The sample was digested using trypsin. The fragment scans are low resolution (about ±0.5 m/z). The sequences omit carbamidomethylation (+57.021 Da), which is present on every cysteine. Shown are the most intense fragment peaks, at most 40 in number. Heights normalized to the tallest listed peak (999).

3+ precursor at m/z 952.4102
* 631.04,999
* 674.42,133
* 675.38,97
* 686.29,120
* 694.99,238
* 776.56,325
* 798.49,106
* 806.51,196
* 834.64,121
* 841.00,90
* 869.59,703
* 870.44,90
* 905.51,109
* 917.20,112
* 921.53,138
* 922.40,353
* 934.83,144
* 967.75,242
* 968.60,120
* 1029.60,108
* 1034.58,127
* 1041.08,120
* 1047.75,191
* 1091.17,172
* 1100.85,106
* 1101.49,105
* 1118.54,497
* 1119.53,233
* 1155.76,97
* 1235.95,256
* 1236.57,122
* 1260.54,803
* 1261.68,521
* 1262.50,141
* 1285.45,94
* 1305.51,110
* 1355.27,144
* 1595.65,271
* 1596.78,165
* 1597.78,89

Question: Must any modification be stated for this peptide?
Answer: No modifications to list.

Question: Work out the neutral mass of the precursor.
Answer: Computed: 2854.209 Da. Method: (m/z − 1.00728) × 3.

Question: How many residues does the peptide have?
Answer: It contains 24 residues.

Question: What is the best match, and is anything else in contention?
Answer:
  TANVCESCPVGEYQPEDLQEECIK - 0.99

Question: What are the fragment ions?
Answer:
806.51  y6
1034.58  y8
1260.54  y10
631.04  y10^2
694.99  y11^2
776.56  y12^2
841.00  y13^2
869.59  y14^2
967.75  y16^2
1047.75  y17^2
1091.17  y18^2
1155.76  y19^2
1235.95  y20^2
1285.45  y21^2
922.40  b8
1118.54  b10
1595.65  b14
798.49  b14^2
1355.27  b23^2
1101.49  b10-NH3
1119.53  b10+i
1261.68  y10+i
1596.78  b14+i

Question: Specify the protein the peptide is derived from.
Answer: Signal peptide, CUB and EGF-like domain-containing protein 3 (CGI_10020353, K1R890), residues 399 to 422 (shared; other genes: 1).

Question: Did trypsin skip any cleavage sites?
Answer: Missed cleavages: none.